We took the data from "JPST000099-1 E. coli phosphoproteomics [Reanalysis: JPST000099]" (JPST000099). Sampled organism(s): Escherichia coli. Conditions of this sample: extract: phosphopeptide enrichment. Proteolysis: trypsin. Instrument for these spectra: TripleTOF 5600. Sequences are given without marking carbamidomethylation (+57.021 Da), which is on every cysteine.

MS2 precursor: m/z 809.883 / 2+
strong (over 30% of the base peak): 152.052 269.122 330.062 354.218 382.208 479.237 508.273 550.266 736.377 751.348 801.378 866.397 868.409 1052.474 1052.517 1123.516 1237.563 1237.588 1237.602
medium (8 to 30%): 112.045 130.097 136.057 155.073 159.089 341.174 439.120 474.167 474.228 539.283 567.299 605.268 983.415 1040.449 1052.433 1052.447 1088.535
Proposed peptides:
- PGNINAWDNEDFVK 0.99
Share of listed intensity explained: 54%; Backbone bonds with an ion: 7 of 13; Observed mass: 1617.751 Da; Order not shown by the fragments: P1-N3, N9-E10, D11-K14
Matched peaks: 159.09 is W immonium, 269.12 is b3, 354.22 is a4, 382.21 is b4, 479.24 is b5-NH3, 508.27 is y4, 550.27 is b6-NH3, 567.30 is b6, 751.35 is y6, 801.38 is prec-NH3²⁺, 866.40 is y7, 868.41 is b8, 1052.47 is y8, 1123.52 is y9, 1237.56 is y10